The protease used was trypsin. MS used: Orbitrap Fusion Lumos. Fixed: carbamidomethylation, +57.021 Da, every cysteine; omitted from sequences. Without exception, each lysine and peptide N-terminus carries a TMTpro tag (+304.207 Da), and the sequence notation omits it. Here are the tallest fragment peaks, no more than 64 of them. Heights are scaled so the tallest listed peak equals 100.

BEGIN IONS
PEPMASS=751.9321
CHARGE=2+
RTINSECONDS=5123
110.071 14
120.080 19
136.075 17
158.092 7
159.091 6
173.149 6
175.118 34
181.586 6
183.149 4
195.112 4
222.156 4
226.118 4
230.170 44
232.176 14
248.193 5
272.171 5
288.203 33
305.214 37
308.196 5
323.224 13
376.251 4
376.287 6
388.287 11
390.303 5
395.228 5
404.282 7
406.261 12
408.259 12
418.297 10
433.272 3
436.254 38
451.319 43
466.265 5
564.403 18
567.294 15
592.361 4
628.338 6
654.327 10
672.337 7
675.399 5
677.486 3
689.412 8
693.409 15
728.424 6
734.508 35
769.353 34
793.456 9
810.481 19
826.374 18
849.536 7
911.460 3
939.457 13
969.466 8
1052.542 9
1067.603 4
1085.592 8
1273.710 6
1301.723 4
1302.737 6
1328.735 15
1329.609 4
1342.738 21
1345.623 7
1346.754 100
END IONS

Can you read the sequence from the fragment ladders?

With a charge of 2+, the precursor at m/z 751.9321 amounts to 1501.850 Da as a neutral molecule.

With water plus a proton (19.018) as the starting point, the y ladder from the C-terminus reads:
y1 451.319: +432.301 = K(+304.21)
y2 564.403: +113.084 = L/I
y3 677.486: +113.083 = L/I
y4 734.508: +57.022 = G
y5 849.536: +115.028 = a mass that would fit D
y7 1067.603: +218.067 = perhaps A + M(+15.99), or M + S (order unknown)
Delta (MH+ - last y): 435.25 = M with the terminal +304.21

b series read N-terminus first; origin at a proton (1.007):
b1 436.254: +435.247 = M with the terminal +304.21
b2 567.294: +131.040 = M
b3 654.327: +87.033 = S
b4 769.353: +115.026 = a mass that would fit D
b5 826.374: +57.021 = G
b6 939.457: +113.083 = L/I
b7 1052.542: +113.085 = L/I
MH+ less water exceeds the last b ion by 432.30, corresponding to K(+304.21)

From these steps alone: MMS<115.026>GLLK. L = Leu or Ile.

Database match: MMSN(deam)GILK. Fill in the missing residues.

Gap 115.026 -> N(deam) (115.027)
Peptide mass: 1501.849 Da (calculated).

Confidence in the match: very strong, 99%
Marked peaks: 451.319 y1+, 436.254 b1+, 305.214 whole tag, 734.508 y4+, 769.353 b4+, 826.374 b5+, 564.403 y2+, 567.294 b2+, 939.457 b6+, 408.259 a1+, 654.327 b3+, 1052.542 b7+, 849.536 y5+, 1067.603 y7+, 677.486 y3+, 911.460 a6+